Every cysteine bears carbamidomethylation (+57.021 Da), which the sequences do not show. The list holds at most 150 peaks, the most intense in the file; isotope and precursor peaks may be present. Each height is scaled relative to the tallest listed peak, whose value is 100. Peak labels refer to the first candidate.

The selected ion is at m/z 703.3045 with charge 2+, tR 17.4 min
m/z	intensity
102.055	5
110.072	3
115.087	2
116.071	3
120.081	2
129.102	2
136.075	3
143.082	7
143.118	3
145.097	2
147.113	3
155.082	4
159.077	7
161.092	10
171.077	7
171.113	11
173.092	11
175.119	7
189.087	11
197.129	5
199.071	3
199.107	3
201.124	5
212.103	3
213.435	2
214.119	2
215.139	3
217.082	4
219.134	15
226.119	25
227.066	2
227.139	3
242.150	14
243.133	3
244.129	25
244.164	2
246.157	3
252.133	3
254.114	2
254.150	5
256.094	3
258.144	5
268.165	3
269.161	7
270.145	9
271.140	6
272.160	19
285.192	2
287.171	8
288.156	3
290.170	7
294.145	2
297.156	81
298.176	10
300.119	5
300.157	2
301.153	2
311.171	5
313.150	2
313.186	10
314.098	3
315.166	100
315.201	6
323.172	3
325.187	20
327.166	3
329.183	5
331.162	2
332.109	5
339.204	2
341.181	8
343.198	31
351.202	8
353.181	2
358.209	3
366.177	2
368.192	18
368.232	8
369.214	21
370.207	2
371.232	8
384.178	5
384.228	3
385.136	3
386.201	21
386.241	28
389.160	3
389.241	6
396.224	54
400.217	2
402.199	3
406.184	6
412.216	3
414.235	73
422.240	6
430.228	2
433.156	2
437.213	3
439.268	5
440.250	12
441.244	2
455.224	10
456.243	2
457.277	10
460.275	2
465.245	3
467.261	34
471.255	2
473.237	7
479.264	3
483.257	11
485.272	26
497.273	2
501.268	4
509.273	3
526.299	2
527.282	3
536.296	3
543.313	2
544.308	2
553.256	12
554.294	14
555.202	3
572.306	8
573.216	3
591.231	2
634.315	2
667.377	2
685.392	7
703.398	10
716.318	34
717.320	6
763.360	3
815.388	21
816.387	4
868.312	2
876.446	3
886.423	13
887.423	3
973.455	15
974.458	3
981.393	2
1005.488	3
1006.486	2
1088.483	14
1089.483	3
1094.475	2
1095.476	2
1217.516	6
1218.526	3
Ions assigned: 175.119 (y1 +R); 246.157 (y2 +A); 406.184 (y3 +C); 553.256 (y4 +F); 716.318 (y5 +Y); 815.388 (y6 +V); 886.423 (y7 +A); 973.455 (y8 +S); 1088.483 (y9 +D); 1217.516 (y10 +E); 189.087 (b2 +TS); 433.156 (b4 +ED); 591.231 (b6 +SA); 389.160 (y3-NH3); 171.077 (b2-H2O); 300.119 (b3-H2O); 573.216 (b6-H2O); 161.092 (a2); 102.055 (immonium E); 120.081 (immonium F); 136.075 (immonium Y); 717.320 (y5 isotope); 816.387 (y6 isotope); 887.423 (y7 isotope); 974.458 (y8 isotope); 1089.483 (y9 isotope); 1218.526 (y10 isotope)
Best match: TSEDSAVYFCAR
Estimated probability: 90%
Could also be: nothing close
Modifications: only the fixed ones
Formula: C59H88N16O22S
Monoisotopic mass: 1404.5980 Da
Explained intensity: 16%
Backbone bonds with an ion: 10 of 11
Neutral mass: 1404.594 Da
Order not fixed by the main ion series: T1-S2

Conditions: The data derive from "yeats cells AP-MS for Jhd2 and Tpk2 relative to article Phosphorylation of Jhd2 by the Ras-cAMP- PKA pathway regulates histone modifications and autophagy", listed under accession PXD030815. The sample under study is from Saccharomyces cerevisiae. Recorded for this sample: material: affinity-purified protein complexes from cell lysate; medium: YPD rich medium; time: grown to OD600 1.0; extract: anti-FLAG or IgG bead affinity purification, on-bead trypsin digest. Digest: trypsin. Fragmentation was carried out by HCD, with Q Exactive HF as the instrument.